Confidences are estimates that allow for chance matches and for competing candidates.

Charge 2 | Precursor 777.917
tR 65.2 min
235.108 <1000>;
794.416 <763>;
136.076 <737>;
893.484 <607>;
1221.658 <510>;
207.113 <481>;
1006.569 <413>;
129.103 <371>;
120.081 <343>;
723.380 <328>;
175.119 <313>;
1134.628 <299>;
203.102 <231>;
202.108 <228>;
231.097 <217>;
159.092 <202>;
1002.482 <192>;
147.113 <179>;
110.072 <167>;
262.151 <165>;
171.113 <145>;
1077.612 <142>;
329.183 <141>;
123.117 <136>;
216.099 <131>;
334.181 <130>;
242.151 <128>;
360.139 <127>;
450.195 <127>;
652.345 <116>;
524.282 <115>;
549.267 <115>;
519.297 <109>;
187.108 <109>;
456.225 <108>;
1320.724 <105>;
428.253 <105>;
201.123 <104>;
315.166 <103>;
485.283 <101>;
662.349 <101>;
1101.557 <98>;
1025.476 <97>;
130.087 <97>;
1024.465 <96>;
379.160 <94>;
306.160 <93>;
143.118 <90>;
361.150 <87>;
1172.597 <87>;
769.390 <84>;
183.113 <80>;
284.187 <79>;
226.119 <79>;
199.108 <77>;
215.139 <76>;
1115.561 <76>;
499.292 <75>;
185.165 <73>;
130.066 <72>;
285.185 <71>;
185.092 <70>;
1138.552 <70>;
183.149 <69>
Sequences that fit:
  YAVSGALVAAQYVSR | 99%
Modified residues: none
Explained intensity: 59%
Bonds covered: 12 of 14
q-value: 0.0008
Species: Ectocarpus siliculosus
Order not fixed by the main ion series: Y1-A2, Y12-V13
Peak annotations:
mz,ion
235.108,b2
794.416,y7
136.076,imm. Y
893.484,y8
1221.658,y12
207.113,a2
1006.569,y9
723.380,y6
175.119,y1
1134.628,y11
262.151,y2
171.113,int(AV)
1077.612,y10
329.183,int(SGAL)
216.099,int(SGA)
242.151,int(GAL)
652.345,y5
524.282,y4
549.267,b6
187.108,int(VS)
1320.724,y13
315.166,int(AVSG)
662.349,b7
143.118,int(AV-CO)

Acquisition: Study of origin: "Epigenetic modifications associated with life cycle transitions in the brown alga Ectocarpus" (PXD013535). Material from Ectocarpus siliculosus was analysed. The sample: strain: Ec32; material: histones from isolated nuclei; extract: acid-extracted histones, SDS-PAGE gel band, protease digest. Protease for the digest: trypsin. Instrument: Q Exactive HF-X, HCD.